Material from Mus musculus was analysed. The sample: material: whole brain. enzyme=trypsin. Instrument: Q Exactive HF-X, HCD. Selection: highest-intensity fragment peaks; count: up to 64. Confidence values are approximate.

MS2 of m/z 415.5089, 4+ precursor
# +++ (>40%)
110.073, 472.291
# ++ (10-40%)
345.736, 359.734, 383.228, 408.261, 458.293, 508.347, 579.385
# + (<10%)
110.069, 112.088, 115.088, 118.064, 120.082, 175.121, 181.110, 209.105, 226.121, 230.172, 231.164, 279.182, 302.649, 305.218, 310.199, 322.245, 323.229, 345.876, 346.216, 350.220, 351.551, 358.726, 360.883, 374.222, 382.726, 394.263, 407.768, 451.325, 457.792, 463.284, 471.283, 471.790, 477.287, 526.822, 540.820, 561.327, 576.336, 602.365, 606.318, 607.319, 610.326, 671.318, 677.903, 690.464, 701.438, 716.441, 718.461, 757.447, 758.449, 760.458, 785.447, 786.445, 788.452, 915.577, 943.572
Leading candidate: [+304.2071]-RASVPQHAGK[+304.2071] (very strong)
Calculated monoisotopic mass: 1657.9873 Da
Precursor error: +11.5 ppm
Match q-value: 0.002
From protein: Nucleolar and coiled-body phosphoprotein 1 (Nolc1, E9Q5C9)
Protein's organism: Mus musculus
Observed mass: 1658.006 Da
Order taken from the database: A2-S3
Fragment annotation:
mz,ion
110.073,imm. H
112.088,imm. R-NH3
181.110,internal HA-CO
209.105,internal HA
226.121,internal PQ
231.164,b1^2
305.218,whole tag
310.199,b3^2
358.726,y4^2
359.734,b4^2
360.883,b7^3
408.261,b5^2
451.325,y1
463.284,b6-H2O^2
471.283,y6^2
472.291,b6^2
508.347,y2
540.820,b7^2
576.336,b8^2
579.385,y3
602.365,b3-NH3
690.464,a4
701.438,b4-NH3
716.441,y4
718.461,b4
915.577,a6
943.572,b6